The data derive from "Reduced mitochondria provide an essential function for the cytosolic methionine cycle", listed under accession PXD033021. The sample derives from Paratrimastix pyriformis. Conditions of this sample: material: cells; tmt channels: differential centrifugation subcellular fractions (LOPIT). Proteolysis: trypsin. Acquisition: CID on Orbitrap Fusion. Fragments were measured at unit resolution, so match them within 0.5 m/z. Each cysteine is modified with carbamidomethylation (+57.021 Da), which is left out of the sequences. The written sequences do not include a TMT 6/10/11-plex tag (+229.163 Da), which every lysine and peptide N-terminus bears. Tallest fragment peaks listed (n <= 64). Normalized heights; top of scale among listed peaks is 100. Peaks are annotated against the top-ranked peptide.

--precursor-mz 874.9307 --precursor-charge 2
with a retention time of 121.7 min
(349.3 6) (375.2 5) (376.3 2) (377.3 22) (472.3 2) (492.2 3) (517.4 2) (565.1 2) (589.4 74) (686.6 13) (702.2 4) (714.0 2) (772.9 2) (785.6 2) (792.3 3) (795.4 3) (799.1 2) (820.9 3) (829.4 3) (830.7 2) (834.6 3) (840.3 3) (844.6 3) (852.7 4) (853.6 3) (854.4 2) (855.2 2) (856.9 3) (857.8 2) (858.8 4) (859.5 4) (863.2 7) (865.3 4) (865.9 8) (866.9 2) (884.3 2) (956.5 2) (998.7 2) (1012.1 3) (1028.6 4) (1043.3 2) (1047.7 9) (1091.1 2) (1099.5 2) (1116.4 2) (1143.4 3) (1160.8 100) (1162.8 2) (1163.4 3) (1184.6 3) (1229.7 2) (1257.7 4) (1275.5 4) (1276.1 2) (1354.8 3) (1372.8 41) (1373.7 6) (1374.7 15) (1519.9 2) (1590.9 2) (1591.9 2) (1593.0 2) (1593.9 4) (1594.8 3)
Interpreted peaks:
| m/z | ion |
|---|---|
| 375.2 | y_3 |
| 1047.7 | y_8 |
| 1160.8 | y_9 |
| 1275.5 | y_10 |
| 1372.8 | y_11 |
| 686.6 | y_11²⁺ |
| 377.3 | b_1 |
| 589.4 | b_3 |
| 1028.6 | b_6 |
| 1099.5 | b_7 |
| 1374.7 | b_9 |
| 472.3 | y_4-H2O |
| 1257.7 | y_10-H2O |
| 1354.8 | y_11-H2O |
| 349.3 | a_1 |
| 865.9 | parent-H2O²⁺ |
| 376.3 | y_3+i |
| 1373.7 | y_11+i |
Top candidate: FPN[Deamidated]LYYACDVTR [firm, 99%]
Modified residues: deamidation on N3
Chemical formula: C77[13C]4H118N17[15N]O23S
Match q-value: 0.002
From protein: Uncharacterized protein (PAPYR_6373, A0ABQ8UFF5)
Location: 162-173
Taxon: Paratrimastix pyriformis
Neutral mass: 1747.847 Da